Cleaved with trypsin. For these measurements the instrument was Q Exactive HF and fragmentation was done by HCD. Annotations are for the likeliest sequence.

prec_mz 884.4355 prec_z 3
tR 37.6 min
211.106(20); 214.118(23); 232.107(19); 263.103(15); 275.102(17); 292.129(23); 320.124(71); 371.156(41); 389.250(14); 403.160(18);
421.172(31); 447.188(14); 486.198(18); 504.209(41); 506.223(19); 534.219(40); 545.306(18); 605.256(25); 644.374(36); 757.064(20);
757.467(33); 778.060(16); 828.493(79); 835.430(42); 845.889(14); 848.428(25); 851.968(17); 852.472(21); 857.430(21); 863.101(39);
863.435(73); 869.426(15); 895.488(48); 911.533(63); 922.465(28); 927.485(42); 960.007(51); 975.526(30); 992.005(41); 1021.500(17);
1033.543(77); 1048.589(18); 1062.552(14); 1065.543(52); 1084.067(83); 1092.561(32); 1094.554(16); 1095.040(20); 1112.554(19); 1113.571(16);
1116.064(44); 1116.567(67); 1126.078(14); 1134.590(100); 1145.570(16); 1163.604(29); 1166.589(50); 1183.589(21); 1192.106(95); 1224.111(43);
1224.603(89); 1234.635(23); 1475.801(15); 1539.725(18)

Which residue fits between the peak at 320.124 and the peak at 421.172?
The spacing comes out at 101.048. That corresponds to threonine (T), residue mass 101.048.

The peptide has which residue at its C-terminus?
R (arginine).

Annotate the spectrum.
a2 (292.129), b2 (320.124), b3-H2O (403.160), b3 (421.172), b4-H2O (504.209), y4 (545.306), y5 (644.374), y20^3 (778.060), y7 (828.493), precursor-CH4SO^3 (863.101), precursor-CH4SO^3 13C (863.435), y16-CH4SO^2 (895.488), y8-CH4SO (911.533), y16^2 (927.485), y17-CH4SO^2 (960.007), y8 (975.526), y17^2 (992.005), y18-CH4SO^2 (1033.543), y9-CH4SO (1048.589), y18^2 (1065.543), y19-CH4SO^2 (1084.067), y19^2 (1116.064), y19^2 13C (1116.567), y20-CH4SO^2 (1134.590), y20^2 (1166.589), y21-CH4SO^2 (1192.106), y21^2 (1224.111), y21^2 13C (1224.603), y13-CH4SO (1475.801), b13 (1539.725)

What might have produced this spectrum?
1. [+57.0215]-FDTTFESARPTQTHM[+15.9949]ALVQLER (fairly confident, 85%)